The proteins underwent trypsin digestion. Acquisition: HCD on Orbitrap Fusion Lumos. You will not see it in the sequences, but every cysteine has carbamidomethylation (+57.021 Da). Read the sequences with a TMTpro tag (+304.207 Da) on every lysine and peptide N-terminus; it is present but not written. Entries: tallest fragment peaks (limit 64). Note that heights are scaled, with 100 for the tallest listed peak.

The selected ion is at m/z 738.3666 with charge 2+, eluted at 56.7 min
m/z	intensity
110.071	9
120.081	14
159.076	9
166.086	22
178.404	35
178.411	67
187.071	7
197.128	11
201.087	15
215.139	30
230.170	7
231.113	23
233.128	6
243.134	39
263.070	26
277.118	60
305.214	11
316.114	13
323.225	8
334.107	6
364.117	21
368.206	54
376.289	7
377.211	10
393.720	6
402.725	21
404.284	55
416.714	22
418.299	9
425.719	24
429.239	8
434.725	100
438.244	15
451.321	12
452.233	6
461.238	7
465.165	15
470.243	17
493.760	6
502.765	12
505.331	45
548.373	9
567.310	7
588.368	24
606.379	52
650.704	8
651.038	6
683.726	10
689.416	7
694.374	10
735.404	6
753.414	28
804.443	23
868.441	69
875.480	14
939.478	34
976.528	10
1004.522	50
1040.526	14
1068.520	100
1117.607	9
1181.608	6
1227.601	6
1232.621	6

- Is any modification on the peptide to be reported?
  Yes. Reportable: oxidation on M4.

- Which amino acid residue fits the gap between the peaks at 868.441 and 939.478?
  The difference is 71.037, which corresponds to alanine (A), residue mass 71.037.

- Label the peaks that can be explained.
  y1 +F 166.09, b1 +V 404.28, b2 +T 505.33, b3 +T 606.38, b4 +M[+15.9949] 753.41, b5 +D 868.44, b6 +A 939.48, b7 +E 1068.52, b8 +L 1181.61, y2-H2O 277.12, b3-H2O 588.37, b4-CH4SO 689.42, b4-H2O 735.40, b5-CH4SO 804.44, b6-CH4SO 875.48, b7-CH4SO 1004.52, b8-CH4SO 1117.61, a1 376.29, a7 1040.53, internal-DAE 316.11, internal-M[+15.9949]DA 334.11, internal-TM[+15.9949]D 364.12, internal-TTM[+15.9949]D 465.17, imm F 120.08, intact tag 305.21

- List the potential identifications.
  VTTM[+15.9949]DAELEF [99%]